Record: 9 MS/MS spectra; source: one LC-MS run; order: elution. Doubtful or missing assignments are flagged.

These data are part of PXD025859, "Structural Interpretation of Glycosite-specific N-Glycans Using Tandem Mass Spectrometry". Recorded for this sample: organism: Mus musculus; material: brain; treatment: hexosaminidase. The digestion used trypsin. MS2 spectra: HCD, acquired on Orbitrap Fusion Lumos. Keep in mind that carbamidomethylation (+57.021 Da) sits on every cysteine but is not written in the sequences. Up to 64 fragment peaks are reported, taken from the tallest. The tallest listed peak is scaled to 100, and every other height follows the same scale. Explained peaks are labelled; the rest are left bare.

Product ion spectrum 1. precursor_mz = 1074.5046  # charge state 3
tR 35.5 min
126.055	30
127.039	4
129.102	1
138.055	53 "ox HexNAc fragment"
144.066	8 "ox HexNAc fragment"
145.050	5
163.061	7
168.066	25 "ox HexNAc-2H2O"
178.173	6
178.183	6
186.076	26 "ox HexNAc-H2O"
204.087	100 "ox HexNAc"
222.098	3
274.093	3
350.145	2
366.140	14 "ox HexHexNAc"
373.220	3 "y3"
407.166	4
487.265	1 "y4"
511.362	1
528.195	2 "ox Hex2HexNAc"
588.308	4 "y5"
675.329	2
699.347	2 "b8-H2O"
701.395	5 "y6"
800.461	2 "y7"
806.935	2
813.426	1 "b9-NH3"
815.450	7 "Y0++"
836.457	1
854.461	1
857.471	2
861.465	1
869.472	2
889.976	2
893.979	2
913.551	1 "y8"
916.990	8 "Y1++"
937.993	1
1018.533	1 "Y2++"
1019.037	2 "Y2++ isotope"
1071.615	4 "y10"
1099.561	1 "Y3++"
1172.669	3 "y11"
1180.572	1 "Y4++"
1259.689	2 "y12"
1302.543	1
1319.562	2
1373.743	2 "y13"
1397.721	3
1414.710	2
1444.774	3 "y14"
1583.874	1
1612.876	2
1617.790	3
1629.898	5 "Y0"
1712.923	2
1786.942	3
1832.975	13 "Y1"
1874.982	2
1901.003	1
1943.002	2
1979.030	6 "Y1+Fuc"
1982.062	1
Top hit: GKANSTGTLVITNPTR, glycosylated (about 1591 Da of glycan, composition uncertain), taking the precursor as the M+1 isotope peak
Probability correct: 90%
Competing matches: none

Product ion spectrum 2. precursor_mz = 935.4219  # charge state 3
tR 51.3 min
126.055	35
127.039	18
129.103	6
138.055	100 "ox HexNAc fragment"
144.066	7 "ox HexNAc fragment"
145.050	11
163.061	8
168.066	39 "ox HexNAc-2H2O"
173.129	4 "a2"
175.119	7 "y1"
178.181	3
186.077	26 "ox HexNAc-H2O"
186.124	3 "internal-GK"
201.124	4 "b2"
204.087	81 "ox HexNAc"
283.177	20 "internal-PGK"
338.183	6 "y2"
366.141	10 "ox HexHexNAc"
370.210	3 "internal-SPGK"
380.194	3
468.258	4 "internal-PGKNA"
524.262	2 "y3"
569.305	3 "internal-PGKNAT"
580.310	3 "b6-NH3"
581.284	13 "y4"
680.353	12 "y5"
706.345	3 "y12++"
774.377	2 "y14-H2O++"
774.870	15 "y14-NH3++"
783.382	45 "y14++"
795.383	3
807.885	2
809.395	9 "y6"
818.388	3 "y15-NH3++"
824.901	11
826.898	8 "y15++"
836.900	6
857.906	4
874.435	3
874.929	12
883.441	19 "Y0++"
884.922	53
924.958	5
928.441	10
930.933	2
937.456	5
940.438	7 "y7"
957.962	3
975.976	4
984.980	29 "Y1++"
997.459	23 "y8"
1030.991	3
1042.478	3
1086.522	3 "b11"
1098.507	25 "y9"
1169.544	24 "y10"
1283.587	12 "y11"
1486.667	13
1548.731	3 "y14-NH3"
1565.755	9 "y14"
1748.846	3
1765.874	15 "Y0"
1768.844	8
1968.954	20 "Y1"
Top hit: ISPGKN[+1038.3751]ATGMEVGWYR
Probability correct: 90%
Competing matches: none
Mass error: +2.5 ppm
Share of listed intensity explained: 72%

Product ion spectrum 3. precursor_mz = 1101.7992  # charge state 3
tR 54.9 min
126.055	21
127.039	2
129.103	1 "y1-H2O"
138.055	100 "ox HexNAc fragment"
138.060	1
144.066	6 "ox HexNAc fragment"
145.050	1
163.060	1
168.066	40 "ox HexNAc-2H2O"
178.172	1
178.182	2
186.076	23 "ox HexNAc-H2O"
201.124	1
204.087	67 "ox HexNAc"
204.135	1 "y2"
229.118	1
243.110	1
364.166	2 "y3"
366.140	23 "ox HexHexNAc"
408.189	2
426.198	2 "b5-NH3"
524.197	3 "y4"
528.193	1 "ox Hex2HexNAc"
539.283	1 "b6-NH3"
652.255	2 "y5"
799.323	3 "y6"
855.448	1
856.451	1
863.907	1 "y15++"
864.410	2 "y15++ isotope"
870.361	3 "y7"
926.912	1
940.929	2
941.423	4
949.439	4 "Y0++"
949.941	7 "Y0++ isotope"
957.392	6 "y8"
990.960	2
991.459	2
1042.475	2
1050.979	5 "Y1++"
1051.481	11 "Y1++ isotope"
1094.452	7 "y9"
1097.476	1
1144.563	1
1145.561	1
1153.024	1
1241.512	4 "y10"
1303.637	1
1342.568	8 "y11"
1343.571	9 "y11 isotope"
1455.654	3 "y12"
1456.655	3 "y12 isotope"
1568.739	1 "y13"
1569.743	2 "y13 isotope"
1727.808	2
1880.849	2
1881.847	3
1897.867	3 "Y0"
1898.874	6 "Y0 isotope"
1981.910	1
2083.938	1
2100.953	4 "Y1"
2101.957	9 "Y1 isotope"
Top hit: GNGTLITFHSAFQCCGK with an N-glycan of about 1404 Da, composition not settled, taking the precursor as the M+2 isotope peak
Probability correct: 90%
Competing matches: none

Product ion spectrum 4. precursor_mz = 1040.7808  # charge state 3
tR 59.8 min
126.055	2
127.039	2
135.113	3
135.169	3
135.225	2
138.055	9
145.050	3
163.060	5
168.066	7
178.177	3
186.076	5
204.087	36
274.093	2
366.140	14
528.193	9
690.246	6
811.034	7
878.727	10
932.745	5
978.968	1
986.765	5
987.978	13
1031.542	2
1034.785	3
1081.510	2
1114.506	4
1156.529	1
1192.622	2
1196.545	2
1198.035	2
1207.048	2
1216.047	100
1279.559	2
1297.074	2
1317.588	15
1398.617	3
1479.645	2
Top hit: none found

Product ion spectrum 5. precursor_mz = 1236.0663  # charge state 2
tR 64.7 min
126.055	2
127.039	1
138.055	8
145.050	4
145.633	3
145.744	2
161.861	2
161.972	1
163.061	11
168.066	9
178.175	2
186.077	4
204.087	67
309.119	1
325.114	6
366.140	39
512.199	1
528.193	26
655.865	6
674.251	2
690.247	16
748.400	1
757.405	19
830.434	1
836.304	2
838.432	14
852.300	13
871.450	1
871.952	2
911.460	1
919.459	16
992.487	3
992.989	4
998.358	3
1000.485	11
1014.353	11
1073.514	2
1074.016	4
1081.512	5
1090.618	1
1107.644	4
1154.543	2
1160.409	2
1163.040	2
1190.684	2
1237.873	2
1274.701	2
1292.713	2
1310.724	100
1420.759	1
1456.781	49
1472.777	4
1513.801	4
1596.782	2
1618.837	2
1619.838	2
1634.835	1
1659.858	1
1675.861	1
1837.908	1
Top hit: no reliable match

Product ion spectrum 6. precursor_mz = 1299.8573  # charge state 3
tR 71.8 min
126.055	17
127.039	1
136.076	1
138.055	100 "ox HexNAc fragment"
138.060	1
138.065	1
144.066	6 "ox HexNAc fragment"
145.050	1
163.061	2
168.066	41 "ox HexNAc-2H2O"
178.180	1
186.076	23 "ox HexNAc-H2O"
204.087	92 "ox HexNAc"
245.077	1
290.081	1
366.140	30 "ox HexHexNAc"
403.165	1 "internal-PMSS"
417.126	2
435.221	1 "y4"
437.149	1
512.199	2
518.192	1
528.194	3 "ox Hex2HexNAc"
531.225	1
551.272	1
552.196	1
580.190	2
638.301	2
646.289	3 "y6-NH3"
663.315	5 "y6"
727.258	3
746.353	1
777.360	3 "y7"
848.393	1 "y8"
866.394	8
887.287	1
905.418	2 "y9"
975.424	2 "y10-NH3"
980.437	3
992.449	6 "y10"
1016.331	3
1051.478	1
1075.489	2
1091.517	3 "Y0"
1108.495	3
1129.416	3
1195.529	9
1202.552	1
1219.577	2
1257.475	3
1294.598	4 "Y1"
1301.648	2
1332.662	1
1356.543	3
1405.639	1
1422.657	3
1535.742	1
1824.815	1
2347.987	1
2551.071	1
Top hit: VSGANPMSSNK plus an N-glycan near 2806 Da; its composition is open
Probability correct: 90%
Competing matches: none

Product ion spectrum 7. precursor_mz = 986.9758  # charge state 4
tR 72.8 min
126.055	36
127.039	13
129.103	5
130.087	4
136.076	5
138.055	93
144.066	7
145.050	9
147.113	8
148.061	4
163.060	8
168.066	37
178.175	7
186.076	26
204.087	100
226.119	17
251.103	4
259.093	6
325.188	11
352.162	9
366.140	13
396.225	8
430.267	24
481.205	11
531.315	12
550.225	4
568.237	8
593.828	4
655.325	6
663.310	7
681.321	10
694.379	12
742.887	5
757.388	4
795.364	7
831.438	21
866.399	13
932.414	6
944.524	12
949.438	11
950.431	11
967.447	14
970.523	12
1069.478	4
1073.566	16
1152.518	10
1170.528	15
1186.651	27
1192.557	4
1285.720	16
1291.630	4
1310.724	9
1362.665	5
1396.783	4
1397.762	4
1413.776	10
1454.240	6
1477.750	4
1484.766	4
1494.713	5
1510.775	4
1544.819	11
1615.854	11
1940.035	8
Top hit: unknown

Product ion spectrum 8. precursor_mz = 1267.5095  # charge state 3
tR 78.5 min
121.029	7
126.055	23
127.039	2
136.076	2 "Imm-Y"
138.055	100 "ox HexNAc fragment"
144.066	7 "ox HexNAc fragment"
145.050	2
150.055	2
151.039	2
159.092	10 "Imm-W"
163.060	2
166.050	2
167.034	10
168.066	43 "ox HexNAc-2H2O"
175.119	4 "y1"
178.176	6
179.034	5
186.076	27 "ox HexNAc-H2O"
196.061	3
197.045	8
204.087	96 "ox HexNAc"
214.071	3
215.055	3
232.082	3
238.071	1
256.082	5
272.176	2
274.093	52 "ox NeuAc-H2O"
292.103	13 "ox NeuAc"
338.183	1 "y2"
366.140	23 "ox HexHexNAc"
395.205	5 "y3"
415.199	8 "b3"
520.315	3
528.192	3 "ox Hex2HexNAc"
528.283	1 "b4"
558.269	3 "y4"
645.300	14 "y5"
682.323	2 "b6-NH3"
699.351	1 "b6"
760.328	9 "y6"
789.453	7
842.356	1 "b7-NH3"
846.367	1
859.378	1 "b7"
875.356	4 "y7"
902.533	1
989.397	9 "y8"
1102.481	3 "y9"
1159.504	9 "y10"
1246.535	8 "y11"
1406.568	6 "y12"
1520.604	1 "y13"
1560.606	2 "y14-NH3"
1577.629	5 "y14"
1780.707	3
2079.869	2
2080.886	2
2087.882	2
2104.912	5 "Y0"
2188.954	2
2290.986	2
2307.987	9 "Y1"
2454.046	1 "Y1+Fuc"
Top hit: LDWLGN[+1694.6027]CSGLNDDSYGYR with an M+1 precursor
Probability correct: 90%
Competing matches: none
Share of listed intensity explained: 81%

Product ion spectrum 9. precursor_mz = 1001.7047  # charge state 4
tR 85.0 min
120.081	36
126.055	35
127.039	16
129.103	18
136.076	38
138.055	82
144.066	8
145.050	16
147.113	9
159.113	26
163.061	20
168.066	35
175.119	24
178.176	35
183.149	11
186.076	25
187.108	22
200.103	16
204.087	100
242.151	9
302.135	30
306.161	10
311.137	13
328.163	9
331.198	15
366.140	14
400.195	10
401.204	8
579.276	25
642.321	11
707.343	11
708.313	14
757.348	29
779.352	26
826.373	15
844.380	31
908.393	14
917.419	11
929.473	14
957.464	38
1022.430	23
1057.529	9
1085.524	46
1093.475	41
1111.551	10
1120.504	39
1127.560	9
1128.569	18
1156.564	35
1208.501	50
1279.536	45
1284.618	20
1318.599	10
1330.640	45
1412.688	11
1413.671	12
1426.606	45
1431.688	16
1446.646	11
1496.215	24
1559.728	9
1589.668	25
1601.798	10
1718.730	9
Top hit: unassigned